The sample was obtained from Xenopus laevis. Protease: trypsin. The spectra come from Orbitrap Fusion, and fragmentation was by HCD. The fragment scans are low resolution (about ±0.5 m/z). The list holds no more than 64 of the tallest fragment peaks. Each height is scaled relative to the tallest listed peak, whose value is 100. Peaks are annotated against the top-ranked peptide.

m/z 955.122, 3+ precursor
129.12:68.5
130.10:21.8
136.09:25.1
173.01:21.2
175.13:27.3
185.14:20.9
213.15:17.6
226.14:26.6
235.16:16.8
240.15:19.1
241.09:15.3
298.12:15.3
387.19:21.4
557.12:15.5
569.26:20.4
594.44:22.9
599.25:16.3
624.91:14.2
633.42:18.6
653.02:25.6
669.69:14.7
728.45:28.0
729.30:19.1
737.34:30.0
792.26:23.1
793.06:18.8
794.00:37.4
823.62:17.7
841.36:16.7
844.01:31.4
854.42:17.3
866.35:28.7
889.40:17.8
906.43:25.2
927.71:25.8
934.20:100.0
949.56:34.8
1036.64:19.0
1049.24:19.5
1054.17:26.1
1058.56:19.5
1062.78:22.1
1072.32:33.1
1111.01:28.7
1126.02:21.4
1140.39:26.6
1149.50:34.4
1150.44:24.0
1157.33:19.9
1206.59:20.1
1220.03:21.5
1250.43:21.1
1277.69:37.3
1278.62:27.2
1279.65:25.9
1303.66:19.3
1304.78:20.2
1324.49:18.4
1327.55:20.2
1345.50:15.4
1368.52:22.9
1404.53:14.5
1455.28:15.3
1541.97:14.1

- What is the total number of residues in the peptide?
  Peptide length = 23 residues.

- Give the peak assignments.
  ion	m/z
y1	175.13
y6	792.26
y9	1149.50
y10	1277.69
y17++	1054.17
y18++	1111.01
y21++	1303.66
y22++	1368.52
b3	387.19
b11	1345.50
b12++	737.34
b13++	794.00
b17++	1036.64
b2-H2O	240.15
b11-H2O	1327.55
b12-H2O++ or b18-H2O+++	728.45
b15-H2O++ or y22-H2O+++	906.43
y9 isotope	1150.44
y10 isotope	1278.62

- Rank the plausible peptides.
  KEEQELSEEDKQLQDELEM[Oxidation]LVER, probability 0.99